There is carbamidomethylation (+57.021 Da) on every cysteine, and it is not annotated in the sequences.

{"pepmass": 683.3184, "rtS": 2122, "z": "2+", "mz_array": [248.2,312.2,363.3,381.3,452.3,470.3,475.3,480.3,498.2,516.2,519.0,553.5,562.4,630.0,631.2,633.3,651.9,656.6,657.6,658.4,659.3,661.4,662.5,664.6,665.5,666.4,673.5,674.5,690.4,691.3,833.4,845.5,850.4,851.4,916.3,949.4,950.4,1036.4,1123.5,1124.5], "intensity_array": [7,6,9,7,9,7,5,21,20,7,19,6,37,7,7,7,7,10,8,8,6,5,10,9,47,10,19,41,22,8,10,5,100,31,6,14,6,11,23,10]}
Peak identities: 850.4 y8, 674.5 parent-H2O²⁺, 562.4 y11²⁺, 851.4 y8+i, 1123.5 y11, 690.4 y7, 498.2 b5-H2O, 519.0 y10²⁺, 949.4 y9, 1036.4 y10, 833.4 y8-NH3, 1124.5 y11+i, 658.4 b6-H2O, 691.3 y7+i, 633.3 y6, 248.2 y2, 516.2 b5, 312.2 b3-H2O, 950.4 y9+i, 475.3 y9²⁺
Peptide: EISSVCGNGDVTK [99%]
Monoisotopic mass: 1364.6242 Da
Error: -1.4 ppm
Share of listed intensity explained: 65%
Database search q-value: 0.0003
Precursor neutral mass: 1364.622 Da

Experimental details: The biological source of the sample is Magallana gigas. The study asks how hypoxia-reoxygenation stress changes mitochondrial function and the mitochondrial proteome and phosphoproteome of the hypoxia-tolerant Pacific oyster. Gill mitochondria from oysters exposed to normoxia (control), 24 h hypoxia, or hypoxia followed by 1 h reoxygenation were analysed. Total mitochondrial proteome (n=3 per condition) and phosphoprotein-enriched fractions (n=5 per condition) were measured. Recorded for this sample: material: gill mitochondria; extract: phosphoprotein-enriched mitochondrial proteins. Digestion of the proteins employed trypsin. Fragmented using CID. Fragment masses are of low resolution, good to about 0.5 m/z.